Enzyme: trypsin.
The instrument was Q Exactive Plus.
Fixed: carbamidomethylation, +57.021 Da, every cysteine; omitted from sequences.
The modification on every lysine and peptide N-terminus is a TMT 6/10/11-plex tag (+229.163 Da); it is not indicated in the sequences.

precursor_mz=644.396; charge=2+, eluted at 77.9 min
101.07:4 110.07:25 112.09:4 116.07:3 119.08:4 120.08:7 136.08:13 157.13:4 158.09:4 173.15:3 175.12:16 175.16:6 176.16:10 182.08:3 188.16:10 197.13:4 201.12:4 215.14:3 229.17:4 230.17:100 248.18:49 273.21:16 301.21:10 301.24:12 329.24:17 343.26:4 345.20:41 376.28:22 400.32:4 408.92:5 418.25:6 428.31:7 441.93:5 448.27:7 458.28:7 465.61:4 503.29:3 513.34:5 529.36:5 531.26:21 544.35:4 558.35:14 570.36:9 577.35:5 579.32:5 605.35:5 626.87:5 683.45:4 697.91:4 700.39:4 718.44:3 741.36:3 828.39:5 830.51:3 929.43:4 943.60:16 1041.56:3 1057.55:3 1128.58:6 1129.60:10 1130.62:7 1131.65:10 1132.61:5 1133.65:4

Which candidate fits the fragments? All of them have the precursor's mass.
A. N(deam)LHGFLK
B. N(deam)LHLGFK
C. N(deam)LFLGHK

Select C (N(deam)LFLGHK).

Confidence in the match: 99%
Fragment assignments:
  376.28 y1
  513.34 y2
  570.36 y3
  683.45 y4
  830.51 y5
  943.60 y6
  345.20 b1
  458.28 b2
  605.35 b3
  718.44 b4
  577.35 a3
  110.07 imm(H)
  120.08 imm(F)
  230.17 tag ion